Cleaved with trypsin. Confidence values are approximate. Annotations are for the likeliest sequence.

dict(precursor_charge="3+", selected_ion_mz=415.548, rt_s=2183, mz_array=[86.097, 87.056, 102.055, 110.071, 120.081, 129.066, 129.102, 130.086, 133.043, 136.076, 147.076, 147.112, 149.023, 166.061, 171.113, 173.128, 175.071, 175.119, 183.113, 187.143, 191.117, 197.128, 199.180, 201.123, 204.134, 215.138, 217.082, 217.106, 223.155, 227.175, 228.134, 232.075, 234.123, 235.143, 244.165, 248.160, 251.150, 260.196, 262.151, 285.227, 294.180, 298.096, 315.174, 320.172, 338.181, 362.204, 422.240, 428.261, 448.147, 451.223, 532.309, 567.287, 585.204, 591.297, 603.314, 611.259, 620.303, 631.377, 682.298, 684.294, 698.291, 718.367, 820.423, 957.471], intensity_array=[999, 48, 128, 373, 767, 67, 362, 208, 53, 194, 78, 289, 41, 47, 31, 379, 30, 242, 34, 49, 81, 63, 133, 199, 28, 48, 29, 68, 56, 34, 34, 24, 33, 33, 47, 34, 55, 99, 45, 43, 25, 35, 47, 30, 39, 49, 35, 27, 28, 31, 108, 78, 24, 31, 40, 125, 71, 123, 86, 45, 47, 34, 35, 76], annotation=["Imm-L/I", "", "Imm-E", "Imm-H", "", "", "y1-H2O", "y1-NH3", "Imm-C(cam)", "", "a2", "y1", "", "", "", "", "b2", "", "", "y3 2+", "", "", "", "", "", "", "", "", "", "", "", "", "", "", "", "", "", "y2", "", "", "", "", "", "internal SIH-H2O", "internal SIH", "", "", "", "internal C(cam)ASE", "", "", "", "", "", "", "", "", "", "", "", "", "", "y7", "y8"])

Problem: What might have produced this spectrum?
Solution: SSIHC(cam)ASEILK
Probability correct: 99%
Lower-ranked matches: nothing close

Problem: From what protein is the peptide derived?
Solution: ADP/ATP translocase (A0A3Q0KI71), residues 255 to 265.